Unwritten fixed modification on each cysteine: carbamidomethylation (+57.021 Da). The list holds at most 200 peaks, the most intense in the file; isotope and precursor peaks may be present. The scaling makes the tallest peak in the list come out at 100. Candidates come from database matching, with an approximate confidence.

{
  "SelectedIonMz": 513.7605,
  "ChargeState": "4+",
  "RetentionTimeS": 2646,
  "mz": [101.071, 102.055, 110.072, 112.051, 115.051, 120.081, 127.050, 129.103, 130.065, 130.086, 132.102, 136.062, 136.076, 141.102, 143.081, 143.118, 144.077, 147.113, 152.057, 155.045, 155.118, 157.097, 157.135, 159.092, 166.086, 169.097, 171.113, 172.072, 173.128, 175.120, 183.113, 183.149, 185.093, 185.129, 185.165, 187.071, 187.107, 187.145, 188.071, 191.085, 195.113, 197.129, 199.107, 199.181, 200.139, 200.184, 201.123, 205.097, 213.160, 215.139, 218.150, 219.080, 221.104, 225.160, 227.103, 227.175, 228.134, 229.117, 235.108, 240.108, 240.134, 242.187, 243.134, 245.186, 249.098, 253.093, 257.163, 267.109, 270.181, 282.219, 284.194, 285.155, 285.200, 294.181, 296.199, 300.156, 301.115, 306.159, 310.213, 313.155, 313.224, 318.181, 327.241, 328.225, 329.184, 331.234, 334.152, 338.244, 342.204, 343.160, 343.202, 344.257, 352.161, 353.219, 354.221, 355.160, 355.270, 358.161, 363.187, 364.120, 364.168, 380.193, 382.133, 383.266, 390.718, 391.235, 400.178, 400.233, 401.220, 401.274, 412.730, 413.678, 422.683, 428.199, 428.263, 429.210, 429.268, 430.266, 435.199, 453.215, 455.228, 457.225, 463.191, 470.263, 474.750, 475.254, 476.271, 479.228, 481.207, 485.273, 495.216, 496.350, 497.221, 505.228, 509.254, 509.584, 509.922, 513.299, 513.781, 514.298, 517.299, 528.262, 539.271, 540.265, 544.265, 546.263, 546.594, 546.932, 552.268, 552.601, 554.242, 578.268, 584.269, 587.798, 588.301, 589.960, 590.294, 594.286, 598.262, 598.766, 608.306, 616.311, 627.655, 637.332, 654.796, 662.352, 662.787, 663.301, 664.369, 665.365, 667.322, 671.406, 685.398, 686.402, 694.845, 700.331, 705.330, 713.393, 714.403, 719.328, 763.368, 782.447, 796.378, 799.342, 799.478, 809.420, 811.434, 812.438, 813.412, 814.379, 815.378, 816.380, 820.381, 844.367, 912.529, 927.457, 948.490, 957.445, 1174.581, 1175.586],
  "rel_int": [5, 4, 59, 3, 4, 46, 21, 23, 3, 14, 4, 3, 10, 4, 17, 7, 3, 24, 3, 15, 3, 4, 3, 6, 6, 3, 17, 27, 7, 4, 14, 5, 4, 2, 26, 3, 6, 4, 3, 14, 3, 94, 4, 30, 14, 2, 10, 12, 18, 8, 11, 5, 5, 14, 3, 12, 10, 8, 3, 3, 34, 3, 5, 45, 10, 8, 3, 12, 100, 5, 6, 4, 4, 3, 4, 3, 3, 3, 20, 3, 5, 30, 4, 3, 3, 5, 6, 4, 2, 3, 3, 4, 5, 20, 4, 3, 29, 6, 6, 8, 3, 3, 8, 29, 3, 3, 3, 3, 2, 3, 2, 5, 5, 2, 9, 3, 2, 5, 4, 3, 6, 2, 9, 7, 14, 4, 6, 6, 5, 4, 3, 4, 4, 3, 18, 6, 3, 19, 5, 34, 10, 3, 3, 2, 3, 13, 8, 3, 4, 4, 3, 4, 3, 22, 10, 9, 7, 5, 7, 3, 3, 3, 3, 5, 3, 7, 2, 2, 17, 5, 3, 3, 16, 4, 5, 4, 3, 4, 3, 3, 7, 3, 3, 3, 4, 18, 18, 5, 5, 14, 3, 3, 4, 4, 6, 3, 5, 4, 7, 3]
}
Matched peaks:
| m/z | ion |
|---|---|
| 110.072 | imm(H) |
| 120.081 | imm(F) |
| 172.072 | b2 |
| 147.113 | y1 |
| 129.103 | y1-H2O |
| 587.798 | y10++ |
| 509.254 | y13+++ |
| 811.434 | y7 |
| 664.369 | y6 |
| 155.045 | b2-NH3 |
| 474.750 | y8++ |
| 130.086 | y1-NH3 |
| 200.139 | y2-H2O |
| 218.150 | y2 |
| 588.301 | y10++ isotope |
| 517.299 | y5 |
| 201.123 | y2-NH3 |
| 589.960 | y15+++ |
| 382.133 | EHD internal |
| 1174.581 | y10 |
| 470.263 | NIIE internal |
| 763.368 | y13++ |
| 590.294 | y15+++ isotope |
| 509.584 | y13+++ isotope |
| 331.234 | y3 |
| 352.161 | HDV internal |
| 313.224 | y3-H2O |
| 812.438 | y7 isotope |
| 481.207 | EHDV internal |
| 637.332 | y11++ |
| 948.490 | y8 |
| 102.055 | imm(E) |
| 285.155 | b3 |
| 552.601 | y14+++ isotope |
| 552.268 | y14+++ |
| 475.254 | y8++ isotope |
| 1175.586 | y10 isotope |
| 300.156 | GEL internal |
| 509.922 | y13+++ 2nd isotope |
| 627.655 | y16+++ |
| 144.077 | a2 |
| 495.216 | IEHD internal |
| 257.163 | a3 |
| 539.271 | y9++ |
| 380.193 | IEH internal |
Best match: GNIIEHDVPEHFFGELAK, high
Modified residues: none
Molecular formula: C94H138N24O28
Theoretical neutral mass: 2051.0112 Da
Explained intensity: 28%
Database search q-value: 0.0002
Cleavage: one end was not made by the enzyme
Order not fixed by the main ion series: G1-N2, H6-D7, G14-E15

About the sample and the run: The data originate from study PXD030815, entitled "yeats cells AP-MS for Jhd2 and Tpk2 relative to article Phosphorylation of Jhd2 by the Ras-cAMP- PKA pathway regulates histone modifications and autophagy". Taxonomy: Saccharomyces cerevisiae. Recorded for this sample: material: affinity-purified protein complexes from cell lysate; medium: YPD rich medium; time: grown to OD600 1.0; extract: anti-FLAG or IgG bead affinity purification, on-bead trypsin digest. Digest: trypsin. MS instrument: Q Exactive HF | fragmentation: HCD.